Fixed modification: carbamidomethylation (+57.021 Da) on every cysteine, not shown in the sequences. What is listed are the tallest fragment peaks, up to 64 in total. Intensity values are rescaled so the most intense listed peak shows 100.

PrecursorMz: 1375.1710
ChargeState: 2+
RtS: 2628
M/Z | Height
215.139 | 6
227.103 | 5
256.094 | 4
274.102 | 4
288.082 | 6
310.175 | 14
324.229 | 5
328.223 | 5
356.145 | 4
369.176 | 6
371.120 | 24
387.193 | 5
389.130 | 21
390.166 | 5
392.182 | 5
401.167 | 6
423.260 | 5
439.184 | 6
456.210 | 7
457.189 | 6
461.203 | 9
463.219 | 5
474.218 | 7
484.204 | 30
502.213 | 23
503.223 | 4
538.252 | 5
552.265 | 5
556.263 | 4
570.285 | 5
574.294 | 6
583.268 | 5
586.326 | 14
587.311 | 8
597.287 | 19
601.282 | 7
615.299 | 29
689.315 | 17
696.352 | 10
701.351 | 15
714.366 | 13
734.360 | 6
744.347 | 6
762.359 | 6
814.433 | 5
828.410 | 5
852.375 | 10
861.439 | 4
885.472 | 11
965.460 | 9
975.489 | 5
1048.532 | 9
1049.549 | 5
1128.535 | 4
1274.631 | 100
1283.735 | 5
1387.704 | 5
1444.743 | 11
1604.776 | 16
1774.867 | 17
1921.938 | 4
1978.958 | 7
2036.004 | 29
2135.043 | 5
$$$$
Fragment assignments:
215.139: int(TI)
227.103: int(PE)
256.094: int(GDT-H2O)
274.102: int(GDT)
288.082: b3
310.175: y2
328.223: int(TIL)
371.120: b4-H2O
389.130: b4
390.166: int(PEY)
392.182: int(IDY)
423.260: y3
461.203: int(PEYA)
463.219: int(YAID)
474.218: a5
484.204: b5-H2O
502.213: b5
586.326: y4
597.287: b6-H2O
615.299: b6
689.315: int(PEYAID)
696.352: b7-H2O
701.351: y5
714.366: b7
814.433: y6
828.410: b9
885.472: y7
1048.532: y8
1274.631: y10
1387.704: y11
1444.743: y12
1604.776: y13
1774.867: y15
1921.938: y16
1978.958: y17
2135.043: y19
Likeliest peptide: DGDTILVGGFGLCGIPEYAIDYIYK (prob. 0.99)
PTMs: only the fixed ones
Molecular formula: C127H189N27O39S
Intensity explained: 73%
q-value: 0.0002
Order not shown by the fragments: D1-D3, G11-L12, P16-E17, Y24-K25

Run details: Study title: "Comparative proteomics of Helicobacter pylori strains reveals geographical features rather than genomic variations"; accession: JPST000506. Bacterial cell lysates digested with trypsin, with phosphopeptide analysis; LC-MS/MS on Q Exactive and TripleTOF 5600 instruments. Sample conditions: organism: Helicobacter pylori. Enzyme used for proteolysis: trypsin.